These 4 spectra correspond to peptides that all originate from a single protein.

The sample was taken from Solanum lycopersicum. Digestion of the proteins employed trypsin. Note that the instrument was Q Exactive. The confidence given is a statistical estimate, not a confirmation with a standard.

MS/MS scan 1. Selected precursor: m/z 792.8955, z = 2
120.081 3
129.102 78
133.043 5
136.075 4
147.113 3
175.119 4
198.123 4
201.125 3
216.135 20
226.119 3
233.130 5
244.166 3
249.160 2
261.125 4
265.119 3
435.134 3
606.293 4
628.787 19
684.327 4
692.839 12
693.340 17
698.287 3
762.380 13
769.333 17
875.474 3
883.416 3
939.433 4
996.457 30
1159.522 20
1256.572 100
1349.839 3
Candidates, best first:
1) LSKPYGGIAEC(+57.02)FSR [0.99]
Peak labels:
175.119 → y1
698.287 → y5
769.333 → y6
939.433 → y8
996.457 → y9
1159.522 → y10
1256.572 → y11
628.787 → y11²⁺
692.839 → y12²⁺
201.125 → b2
684.327 → y12-NH3²⁺
198.123 → internal SK-H2O
216.135 → internal SK
233.130 → internal PY-CO
261.125 → internal PY
120.081 → Imm-F
133.043 → Imm-C(cam)
136.075 → Imm-Y
693.340 → y12²⁺ 13C

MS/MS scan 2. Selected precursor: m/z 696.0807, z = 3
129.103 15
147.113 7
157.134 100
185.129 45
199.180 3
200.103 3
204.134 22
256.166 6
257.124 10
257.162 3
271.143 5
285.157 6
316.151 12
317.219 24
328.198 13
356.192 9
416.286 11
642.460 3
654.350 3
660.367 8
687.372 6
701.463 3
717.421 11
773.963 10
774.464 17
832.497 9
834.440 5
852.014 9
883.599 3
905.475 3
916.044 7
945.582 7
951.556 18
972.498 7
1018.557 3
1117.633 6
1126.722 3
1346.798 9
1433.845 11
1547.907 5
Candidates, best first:
1) AIAGAGVLSGYDKLQLLVLGK [0.99]
Peak labels:
147.113 → y1
204.134 → y2
317.219 → y3
416.286 → y4
642.460 → y6
883.599 → y8
1126.722 → y10
1346.798 → y12
1433.845 → y13
717.421 → y13²⁺
773.963 → y14²⁺
852.014 → y16²⁺
916.044 → y18²⁺
951.556 → y19²⁺
185.129 → b2
256.166 → b3
129.103 → y1-H2O
157.134 → a2
200.103 → internal AGA
257.124 → internal AGAG
285.157 → internal GAGV
774.464 → y14²⁺ 13C

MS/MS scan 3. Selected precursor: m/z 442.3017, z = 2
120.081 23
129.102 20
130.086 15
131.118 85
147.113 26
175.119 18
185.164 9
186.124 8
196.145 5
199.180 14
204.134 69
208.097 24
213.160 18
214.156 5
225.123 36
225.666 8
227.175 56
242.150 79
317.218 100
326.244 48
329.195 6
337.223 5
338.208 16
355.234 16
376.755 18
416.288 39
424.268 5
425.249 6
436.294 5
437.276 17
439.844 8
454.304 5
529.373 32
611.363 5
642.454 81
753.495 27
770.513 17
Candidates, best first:
1) LQLLVLGK [0.99]
Peak labels:
147.113 → y1
204.134 → y2
317.218 → y3
416.288 → y4
529.373 → y5
642.454 → y6
770.513 → y7
242.150 → b2
355.234 → b3
129.102 → y1-H2O
130.086 → y1-NH3
186.124 → y2-H2O
225.123 → b2-NH3
337.223 → b3-H2O
338.208 → b3-NH3
214.156 → a2
185.164 → internal LV-CO
199.180 → internal LL-CO
213.160 → internal LV
227.175 → internal LL
326.244 → internal LLV
454.304 → internal QLLV

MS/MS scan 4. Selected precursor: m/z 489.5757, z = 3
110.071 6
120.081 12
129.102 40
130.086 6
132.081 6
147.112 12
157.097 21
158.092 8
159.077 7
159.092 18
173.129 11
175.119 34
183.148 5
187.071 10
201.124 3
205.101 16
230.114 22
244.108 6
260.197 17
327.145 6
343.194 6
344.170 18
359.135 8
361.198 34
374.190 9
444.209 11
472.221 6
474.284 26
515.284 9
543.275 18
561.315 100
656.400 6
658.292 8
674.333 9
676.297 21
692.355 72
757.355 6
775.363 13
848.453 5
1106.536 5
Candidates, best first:
1) TMKEEGVMSLWR [0.99]
Peak labels:
175.119 → y1
361.198 → y2
474.284 → y3
561.315 → y4
692.355 → y5
848.453 → y7
676.297 → b6
775.363 → b7
158.092 → y1-NH3
472.221 → b4-H2O
658.292 → b6-H2O
757.355 → b7-H2O
205.101 → a2
129.102 → internal GV-CO
157.097 → internal GV
159.077 → internal EG-CO
173.129 → internal SL-CO
187.071 → internal EG
201.124 → internal SL
444.209 → internal KEEG
159.092 → Imm-W

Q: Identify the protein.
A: ADP/ATP translocase (LOC101243929, A0A3Q7EJC0).

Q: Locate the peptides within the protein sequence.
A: LSKPYGGIAECFSR (115-128), TMKEEGVMSLWR (129-140), AIAGAGVLSGYDKLQLLVLGK (348-368), LQLLVLGK (361-368).

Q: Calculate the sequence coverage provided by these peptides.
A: 47 of the 375 residues, or 13%.